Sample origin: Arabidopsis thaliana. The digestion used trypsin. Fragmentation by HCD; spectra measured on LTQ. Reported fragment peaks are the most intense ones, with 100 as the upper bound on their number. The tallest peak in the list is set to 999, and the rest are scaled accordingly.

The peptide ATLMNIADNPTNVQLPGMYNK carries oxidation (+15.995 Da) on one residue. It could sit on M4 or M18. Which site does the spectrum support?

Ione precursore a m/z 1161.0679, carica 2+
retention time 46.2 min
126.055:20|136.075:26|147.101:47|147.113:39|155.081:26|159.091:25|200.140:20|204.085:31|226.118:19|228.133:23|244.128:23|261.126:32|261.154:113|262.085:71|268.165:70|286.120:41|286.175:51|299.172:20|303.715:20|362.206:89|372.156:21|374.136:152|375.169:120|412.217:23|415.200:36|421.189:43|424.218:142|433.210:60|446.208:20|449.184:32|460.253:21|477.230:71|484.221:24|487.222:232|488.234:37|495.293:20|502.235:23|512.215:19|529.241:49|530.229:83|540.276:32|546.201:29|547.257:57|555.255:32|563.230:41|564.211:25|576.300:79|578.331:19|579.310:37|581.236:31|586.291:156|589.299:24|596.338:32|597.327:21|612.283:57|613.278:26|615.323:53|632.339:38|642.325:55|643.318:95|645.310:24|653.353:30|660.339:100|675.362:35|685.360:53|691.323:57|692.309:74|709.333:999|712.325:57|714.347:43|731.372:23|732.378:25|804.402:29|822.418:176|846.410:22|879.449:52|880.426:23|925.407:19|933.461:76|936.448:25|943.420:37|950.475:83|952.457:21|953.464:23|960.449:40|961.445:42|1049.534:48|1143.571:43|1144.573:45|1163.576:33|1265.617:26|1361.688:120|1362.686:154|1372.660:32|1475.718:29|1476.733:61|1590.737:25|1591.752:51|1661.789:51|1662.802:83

So it is M4: ATLM(ox)NIADNPTNVQLPGMYNK. M4, not M18, is consistent with y6 at 709.333, y7 at 822.418 and y12 at 1361.688.

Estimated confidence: 0.99
Annotated peaks:
709.333  y6
822.418  y7
1362.686  y12 13C
424.218  y3
1361.688  y12
375.169  int(LM(ox)N)
261.154  y2
660.339  b6
643.318  b6-NH3
1662.802  y15 13C
530.229  b5-NH3
950.475  y8
933.461  y8-NH3
692.309  y6-NH3
262.085  int(M(ox)N)
268.165  b3-H2O
433.210  b4
547.257  b5
612.283  y5
642.325  b6-H2O
1661.789  y15
286.175  b3
529.241  b5-H2O
1049.534  y9
714.347  b7-NH3
961.445  b9 13C
286.120  int(PGM)
563.230  int(PGMYN)
960.449  b9
147.113  y1
632.339  a6
943.420  b9-NH3
415.200  b4-H2O
1163.576  y10
449.184  int(PGMY)
540.276  int(PTNVQ)
261.126  int(LM(ox))
596.338  b6-CH4SO
555.255  y4
1475.718  y13
155.081  b2-H2O
136.075  Imm-Y
1590.737  y14
936.448  y17-NH3(2+)
731.372  b7
412.217  int(PTNV)
244.128  y2-NH3
228.133  int(NI)
846.410  b8
200.140  int(NI-CO)
446.208  int(M(ox)NIA)
299.172  int(NIA)